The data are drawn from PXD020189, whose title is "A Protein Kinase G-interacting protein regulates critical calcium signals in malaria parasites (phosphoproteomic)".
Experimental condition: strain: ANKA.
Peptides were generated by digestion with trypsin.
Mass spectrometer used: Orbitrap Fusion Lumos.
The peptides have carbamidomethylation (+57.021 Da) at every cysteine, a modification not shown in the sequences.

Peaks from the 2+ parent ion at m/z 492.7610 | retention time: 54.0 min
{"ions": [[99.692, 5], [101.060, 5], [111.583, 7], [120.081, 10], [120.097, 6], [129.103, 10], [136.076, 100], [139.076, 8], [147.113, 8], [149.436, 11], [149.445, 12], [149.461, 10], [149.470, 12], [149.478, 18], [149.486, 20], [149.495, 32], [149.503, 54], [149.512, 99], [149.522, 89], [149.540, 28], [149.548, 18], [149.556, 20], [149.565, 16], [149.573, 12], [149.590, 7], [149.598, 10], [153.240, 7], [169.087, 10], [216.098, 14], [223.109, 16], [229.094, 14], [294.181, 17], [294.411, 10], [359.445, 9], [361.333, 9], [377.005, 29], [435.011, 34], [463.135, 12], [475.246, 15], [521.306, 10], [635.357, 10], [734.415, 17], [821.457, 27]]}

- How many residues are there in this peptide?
  The peptide is 8 residues long.

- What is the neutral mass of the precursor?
  In daltons, 983.507, from (m/z − 1.00728) × 2.

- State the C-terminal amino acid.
  Residue: lysine (K).

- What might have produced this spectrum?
  YSVNNLFK
ID confidence: very high
Other candidates: none found

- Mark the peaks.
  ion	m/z
y1	147.113
y2	294.181
y4	521.306
y5	635.357
y6	734.415
y7	821.457
y1-H2O	129.103
a2	223.109
F immonium	120.081
Y immonium	136.076

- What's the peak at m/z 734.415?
  The peak at m/z 734.415 is the ion y6, which here means the last 6 residues (VNNLFK), charge 1+.

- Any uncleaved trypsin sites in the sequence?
  No missed sites.

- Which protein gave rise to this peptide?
  DNA repair protein RAD5, putative (PBANKA_1356400, A0A509ASZ4), residues 321 to 328.